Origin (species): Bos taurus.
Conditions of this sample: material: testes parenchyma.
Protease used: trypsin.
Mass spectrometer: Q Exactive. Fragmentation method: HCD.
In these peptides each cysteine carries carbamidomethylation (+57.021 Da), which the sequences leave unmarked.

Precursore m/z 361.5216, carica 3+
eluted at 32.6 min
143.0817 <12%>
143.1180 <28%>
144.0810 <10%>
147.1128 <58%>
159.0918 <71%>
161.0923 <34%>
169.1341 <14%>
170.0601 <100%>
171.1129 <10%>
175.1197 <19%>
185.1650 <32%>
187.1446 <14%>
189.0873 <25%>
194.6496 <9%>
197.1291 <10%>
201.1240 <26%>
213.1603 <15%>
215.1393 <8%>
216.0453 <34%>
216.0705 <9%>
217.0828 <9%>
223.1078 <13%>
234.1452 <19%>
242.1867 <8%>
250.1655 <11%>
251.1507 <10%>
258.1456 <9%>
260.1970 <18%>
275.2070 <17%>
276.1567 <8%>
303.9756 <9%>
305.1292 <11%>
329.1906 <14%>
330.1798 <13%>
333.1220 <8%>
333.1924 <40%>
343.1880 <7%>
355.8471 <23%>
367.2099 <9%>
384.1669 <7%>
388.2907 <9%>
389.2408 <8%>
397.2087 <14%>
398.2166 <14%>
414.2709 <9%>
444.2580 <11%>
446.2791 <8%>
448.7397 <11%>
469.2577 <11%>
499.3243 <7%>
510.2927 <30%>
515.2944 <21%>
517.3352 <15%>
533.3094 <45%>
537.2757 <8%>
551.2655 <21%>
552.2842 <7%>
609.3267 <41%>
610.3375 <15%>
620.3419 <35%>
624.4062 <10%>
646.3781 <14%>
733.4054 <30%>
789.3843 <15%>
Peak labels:
mz,ion
147.1128,y1
159.0918,W immonium
194.6496,y3^2
250.1655,y4-H2O^2
275.2070,y2
355.8471,precursor-NH3^3
367.2099,y6^2
388.2907,y3
448.7397,y7^2
499.3243,y4-H2O
517.3352,y4
646.3781,y5
733.4054,y6
Sequence: WYSEELKK (very strong, 99%)
PTMs: none
Cleavages seen: 7 of 7
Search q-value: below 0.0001
Observed mass: 1081.543 Da